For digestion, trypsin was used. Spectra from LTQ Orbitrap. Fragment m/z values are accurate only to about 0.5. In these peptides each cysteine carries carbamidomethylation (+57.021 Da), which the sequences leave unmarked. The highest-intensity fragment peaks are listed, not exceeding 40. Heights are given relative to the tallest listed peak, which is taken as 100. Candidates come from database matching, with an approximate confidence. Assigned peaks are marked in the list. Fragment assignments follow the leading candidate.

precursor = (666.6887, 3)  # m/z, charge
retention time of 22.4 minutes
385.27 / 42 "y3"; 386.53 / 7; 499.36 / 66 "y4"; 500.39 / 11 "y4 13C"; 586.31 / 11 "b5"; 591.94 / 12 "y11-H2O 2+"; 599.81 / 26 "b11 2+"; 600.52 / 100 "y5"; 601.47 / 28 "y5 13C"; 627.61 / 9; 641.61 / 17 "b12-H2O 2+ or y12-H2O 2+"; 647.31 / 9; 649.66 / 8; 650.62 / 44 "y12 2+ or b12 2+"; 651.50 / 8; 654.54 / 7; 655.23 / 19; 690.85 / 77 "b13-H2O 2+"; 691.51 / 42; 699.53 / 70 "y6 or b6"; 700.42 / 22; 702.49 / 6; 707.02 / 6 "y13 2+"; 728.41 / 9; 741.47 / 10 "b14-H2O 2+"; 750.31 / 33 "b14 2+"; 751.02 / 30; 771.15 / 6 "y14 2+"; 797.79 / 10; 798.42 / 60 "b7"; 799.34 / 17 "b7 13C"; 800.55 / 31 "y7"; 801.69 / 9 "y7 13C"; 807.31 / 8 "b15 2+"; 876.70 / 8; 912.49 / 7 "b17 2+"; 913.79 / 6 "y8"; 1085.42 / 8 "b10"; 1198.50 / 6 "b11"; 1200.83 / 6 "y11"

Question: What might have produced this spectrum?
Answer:
1) TQDIQIVGDDLTVTNPLR (99%)

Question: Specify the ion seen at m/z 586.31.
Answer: The annotation at m/z 586.31 is b5, which stands for the first 5 residues (TQDIQ), charge 1+.

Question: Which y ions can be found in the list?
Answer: y3, y4, y5, y7, y8, y11, y13 and y14.